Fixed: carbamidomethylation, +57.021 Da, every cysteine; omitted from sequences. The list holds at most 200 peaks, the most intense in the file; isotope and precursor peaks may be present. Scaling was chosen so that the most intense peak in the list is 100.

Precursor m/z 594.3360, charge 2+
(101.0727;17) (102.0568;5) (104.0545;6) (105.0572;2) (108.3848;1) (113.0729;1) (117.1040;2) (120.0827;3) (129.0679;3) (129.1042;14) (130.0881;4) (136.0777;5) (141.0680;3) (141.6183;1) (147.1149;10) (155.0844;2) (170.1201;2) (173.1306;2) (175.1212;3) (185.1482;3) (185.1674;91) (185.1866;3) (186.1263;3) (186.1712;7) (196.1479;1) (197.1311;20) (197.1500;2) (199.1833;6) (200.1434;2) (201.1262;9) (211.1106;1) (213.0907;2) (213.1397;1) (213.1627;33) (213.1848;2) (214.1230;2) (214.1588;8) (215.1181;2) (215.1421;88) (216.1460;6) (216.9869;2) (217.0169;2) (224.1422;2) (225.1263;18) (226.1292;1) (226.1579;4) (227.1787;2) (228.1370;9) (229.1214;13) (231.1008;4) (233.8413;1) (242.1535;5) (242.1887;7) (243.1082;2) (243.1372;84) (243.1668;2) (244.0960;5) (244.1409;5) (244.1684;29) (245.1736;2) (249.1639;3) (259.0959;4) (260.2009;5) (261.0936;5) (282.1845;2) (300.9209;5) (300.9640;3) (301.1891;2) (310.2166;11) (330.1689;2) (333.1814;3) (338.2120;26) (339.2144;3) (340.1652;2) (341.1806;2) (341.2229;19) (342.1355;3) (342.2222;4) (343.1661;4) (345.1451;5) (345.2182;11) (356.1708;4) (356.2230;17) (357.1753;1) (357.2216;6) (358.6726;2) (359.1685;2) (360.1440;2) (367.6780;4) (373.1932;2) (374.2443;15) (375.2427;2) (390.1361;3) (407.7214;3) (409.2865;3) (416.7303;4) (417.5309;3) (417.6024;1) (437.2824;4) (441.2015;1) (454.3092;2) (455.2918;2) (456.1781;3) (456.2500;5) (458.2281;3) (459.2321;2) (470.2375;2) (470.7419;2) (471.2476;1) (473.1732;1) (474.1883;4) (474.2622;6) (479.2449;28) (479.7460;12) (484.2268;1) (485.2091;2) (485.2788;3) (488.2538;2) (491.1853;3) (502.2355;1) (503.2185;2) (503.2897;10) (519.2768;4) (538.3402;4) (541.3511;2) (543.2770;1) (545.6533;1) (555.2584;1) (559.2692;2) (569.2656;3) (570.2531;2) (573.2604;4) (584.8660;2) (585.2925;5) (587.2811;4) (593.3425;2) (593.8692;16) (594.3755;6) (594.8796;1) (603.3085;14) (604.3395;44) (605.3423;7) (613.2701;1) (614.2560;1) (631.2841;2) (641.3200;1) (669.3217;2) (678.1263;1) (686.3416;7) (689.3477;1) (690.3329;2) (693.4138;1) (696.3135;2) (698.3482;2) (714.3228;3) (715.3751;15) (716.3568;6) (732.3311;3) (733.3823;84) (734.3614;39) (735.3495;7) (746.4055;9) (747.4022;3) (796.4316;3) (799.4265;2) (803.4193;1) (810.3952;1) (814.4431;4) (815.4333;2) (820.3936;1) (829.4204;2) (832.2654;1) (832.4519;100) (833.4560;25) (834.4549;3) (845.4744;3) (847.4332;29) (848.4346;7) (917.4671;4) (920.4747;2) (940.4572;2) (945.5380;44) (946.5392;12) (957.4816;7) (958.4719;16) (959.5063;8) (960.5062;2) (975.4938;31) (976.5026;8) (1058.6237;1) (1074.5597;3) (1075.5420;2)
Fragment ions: y1 +K 147.1149, y2 +L 260.2009, y3 +N 374.2443, y4 +E 503.2897, y5 +T 604.3395, y6 +E 733.3823, y7 +V 832.4519, y7 2+ 416.7303, y8 +I 945.5380, y9 +L 1058.6237, b2 +EL 243.1372, b3 +I 356.2230, b4 +V 455.2918, y1-H2O 129.1042, y1-NH3 130.0881, y2-H2O 242.1887, y3-NH3 357.2216, y4-H2O 485.2788, y6-H2O 715.3751, y6-NH3 716.3568, y7-H2O 814.4431, y7-NH3 815.4333, y7-H2O 2+ 407.7214, b2-H2O 225.1263, b3-H2O 338.2120, b4-H2O 437.2824, a1 102.0568, a2 215.1421, internal LI-CO 199.1833, internal NL-CO 200.1434, internal VE-CO 201.1262, internal VE-H2O 211.1106, internal ET-H2O 213.0907, internal LI 227.1787, internal NL 228.1370, internal VE 229.1214, internal ET 231.1008, internal EN 244.0960, internal VET 330.1689, internal ETE-H2O 342.1355, internal TEN 345.1451, internal ETE 360.1440, internal TENL 458.2281, internal ETEN 474.1883, a2 isotope 216.1460, b2-H2O isotope 226.1292, b2 isotope 244.1409, b3-H2O isotope 339.2144, y5 isotope 605.3423, y7 isotope 833.4560, y7 2nd isotope 834.4549, y8 isotope 946.5392
Peptide: ELIVETENLK
Conf.: 99%
Competing matches: nothing close
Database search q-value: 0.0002
Residues the ladder does not order: none
Probable co-eluting peptide: LVQLMEETPK/2 at m/z 594.33, with b2 213.1627, y2 244.1684, b3 341.2229, y3 345.2182, b4 454.3092, y4 474.2622, y5 603.3085, y7 847.4332, y8 975.4938, y9 1074.5597

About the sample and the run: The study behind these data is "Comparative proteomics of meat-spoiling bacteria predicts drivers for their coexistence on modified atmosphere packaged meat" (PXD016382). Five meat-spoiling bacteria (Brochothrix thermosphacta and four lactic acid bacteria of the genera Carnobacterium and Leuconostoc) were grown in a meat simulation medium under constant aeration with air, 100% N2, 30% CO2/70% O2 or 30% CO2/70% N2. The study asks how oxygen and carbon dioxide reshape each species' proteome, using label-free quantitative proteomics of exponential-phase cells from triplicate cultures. Recorded for this sample: material: bacterial cells; medium: meat simulation medium; time: exponential growth phase. Digested with trypsin. Spectra were acquired by HCD fragmentation; the instrument was Q Exactive HF-X.